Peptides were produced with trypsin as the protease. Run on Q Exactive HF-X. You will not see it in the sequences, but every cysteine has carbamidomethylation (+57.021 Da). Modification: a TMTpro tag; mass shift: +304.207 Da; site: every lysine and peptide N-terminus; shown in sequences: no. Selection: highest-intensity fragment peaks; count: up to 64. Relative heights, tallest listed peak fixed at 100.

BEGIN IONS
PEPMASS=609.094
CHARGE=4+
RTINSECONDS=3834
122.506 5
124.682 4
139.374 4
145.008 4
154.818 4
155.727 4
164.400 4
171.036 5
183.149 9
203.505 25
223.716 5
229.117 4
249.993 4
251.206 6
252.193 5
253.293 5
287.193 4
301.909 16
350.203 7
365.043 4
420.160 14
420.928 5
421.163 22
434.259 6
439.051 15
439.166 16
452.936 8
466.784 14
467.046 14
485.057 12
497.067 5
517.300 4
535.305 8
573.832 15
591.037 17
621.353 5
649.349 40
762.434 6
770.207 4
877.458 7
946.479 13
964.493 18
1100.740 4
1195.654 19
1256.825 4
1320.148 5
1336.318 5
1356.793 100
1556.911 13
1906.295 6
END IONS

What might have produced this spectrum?
1) ETNLDSLPLVDTHSKR | firm

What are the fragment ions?
229.12: int. LD
434.26: b1
452.94: y9+++
466.78: y5++
517.30: b2-H2O
535.31: b2
573.83: y7++
621.35: a3
649.35: b3
762.43: b4
877.46: b5
946.48: b6-H2O
964.49: b6
1356.79: y9
1556.91: y11

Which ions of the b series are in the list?
b1, b2, b3, b4, b5 and b6.

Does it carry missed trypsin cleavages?
The missed-cleavage count is 1, with no cut after K15.

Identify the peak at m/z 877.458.
m/z 877.458 is identified as b5, representing the first 5 residues (ETNLD), charge 1+.